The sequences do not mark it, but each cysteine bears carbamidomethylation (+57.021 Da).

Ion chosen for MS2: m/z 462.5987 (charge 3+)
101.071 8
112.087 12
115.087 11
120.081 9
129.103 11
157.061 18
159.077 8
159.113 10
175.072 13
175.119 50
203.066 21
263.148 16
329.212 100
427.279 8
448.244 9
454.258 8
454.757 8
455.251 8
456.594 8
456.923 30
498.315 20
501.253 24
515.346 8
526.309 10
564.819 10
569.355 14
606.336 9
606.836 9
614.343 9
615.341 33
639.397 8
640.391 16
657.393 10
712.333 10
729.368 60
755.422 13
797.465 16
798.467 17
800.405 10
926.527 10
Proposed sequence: RTGWLDAAALRR
Estimated confidence: firm, 99%
Modifications: none; Calculated mass: 1384.7688 Da; Precursor mass error: +4.0 ppm; Precursor neutral mass: 1384.774 Da; Stretches of unproven order: G3-W4, A9-R11
Ions assigned: 112.087 [imm R-NH3], 159.077 [int TG], 175.119 [y1], 329.212 [y6^2], 427.279 [y3-NH3], 456.594 [parent-H2O^3], 456.923 [parent-NH3^3], 498.315 [y4-NH3], 501.253 [b4], 515.346 [y4], 564.819 [y10^2], 569.355 [y5-NH3], 606.336 [b11^2], 606.836 [b11^2 M+1], 614.343 [b5], 615.341 [y11^2], 640.391 [y6-NH3], 729.368 [b6], 755.422 [y7-NH3], 800.405 [b7]

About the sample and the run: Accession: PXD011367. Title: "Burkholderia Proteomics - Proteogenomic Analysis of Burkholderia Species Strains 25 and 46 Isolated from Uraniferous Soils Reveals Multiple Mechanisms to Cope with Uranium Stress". The sample material stems from Burkholderia sp. H5.7(2011). The sample: strain: SRS-46; genome: SAMN08567954; material: cells; treatment: untreated (no uranium); dose: 0 µM uranium; time: 1 day; medium: 4 M medium with 0.04% yeast extract. The digestion used trypsin. Acquisition was done on Q Exactive.